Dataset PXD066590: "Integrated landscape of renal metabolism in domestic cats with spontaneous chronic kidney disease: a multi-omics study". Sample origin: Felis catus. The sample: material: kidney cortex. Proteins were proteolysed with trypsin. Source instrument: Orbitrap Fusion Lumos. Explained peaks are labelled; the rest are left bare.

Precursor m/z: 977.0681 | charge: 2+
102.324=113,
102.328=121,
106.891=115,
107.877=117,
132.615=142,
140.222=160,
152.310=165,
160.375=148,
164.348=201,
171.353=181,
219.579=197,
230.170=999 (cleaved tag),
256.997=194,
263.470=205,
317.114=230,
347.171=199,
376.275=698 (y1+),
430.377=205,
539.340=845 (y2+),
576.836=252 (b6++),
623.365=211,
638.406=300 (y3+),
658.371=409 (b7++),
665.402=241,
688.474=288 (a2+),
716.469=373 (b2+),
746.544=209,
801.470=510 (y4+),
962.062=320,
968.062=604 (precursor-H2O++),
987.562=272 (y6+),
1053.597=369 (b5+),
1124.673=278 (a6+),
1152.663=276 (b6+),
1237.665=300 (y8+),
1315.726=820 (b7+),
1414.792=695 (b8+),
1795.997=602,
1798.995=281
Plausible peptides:
- [TMT6plex]-K[TMT6plex]ESYSVYVYK[TMT6plex] (0.99)
Calculated mass: 1952.1228 Da | Backbone bonds with an ion: 7 of 9 | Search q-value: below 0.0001 | Stretches of unproven order: K1-E2, S3-Y4